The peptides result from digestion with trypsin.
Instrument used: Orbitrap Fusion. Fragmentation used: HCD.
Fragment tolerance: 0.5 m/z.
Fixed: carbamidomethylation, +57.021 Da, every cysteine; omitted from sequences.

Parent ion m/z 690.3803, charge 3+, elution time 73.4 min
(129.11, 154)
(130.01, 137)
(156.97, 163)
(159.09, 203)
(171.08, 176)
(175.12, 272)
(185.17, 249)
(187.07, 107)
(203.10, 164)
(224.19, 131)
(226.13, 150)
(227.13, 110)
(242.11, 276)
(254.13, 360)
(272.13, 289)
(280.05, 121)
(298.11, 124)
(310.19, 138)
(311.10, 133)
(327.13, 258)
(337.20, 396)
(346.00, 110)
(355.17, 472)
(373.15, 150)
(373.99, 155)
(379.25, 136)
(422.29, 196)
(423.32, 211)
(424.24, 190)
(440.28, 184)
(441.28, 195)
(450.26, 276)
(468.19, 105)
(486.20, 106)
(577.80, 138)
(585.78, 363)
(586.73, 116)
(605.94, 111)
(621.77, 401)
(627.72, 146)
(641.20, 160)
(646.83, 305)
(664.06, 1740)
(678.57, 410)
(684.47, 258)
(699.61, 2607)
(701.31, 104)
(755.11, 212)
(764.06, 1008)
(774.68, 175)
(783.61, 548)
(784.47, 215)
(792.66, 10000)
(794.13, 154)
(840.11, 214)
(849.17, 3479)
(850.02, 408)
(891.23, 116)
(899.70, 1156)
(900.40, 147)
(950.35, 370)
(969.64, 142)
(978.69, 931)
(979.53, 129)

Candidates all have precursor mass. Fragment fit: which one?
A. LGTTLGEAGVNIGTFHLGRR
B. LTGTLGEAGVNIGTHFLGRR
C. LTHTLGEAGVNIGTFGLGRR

A

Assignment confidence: confident
Interpreted peaks: 175.12 (y1) | 254.13 (b3-H2O) | 272.13 (b3) | 355.17 (b4-H2O) | 450.26 (b10 2+) | 585.78 (y10 2+) | 664.06 (y12 2+) | 684.47 (p-H2O 3+) | 699.61 (y13 2+) | 755.11 (y14-H2O 2+) | 764.06 (y14 2+) | 792.66 (y15 2+) | 840.11 (y16-H2O 2+) | 849.17 (y16 2+) | 899.70 (y17 2+) | 950.35 (y18 2+) | 978.69 (y19 2+)